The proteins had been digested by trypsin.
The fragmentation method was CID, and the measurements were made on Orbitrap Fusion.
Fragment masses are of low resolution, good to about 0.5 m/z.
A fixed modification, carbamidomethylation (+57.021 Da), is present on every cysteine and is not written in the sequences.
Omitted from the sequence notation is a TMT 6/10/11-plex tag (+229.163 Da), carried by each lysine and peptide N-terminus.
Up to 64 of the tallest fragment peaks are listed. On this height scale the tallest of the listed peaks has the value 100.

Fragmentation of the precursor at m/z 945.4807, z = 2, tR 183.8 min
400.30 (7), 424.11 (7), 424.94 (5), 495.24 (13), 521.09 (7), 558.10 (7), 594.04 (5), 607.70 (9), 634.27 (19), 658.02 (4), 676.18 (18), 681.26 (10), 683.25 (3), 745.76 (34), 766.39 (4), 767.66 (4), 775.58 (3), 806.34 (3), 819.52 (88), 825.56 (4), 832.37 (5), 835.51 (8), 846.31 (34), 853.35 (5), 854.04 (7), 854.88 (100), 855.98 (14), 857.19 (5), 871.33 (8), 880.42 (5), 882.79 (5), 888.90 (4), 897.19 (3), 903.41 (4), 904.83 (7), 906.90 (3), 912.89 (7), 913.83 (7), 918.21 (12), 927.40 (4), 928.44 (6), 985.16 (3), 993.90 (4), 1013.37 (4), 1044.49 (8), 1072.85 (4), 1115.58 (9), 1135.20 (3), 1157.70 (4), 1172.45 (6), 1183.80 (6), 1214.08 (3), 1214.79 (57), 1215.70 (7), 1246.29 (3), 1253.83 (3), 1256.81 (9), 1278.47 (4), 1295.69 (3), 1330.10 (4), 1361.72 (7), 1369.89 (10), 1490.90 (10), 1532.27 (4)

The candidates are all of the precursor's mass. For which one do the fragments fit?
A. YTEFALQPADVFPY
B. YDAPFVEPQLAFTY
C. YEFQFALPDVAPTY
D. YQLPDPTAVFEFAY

The answer is YQLPDPTAVFEFAY, option D. Totals of matched b and y ions: 0 for A, 2 for B, 0 for C and 13 for D.

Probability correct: 99%
Peak annotations:
400.30  y3
521.09  b2
634.27  b3
676.18  y5
846.31  y7
1115.58  b8
1214.79  b9
1215.70  b9 iso1
1256.81  y11
1361.72  b10
1369.89  y12
1490.90  b11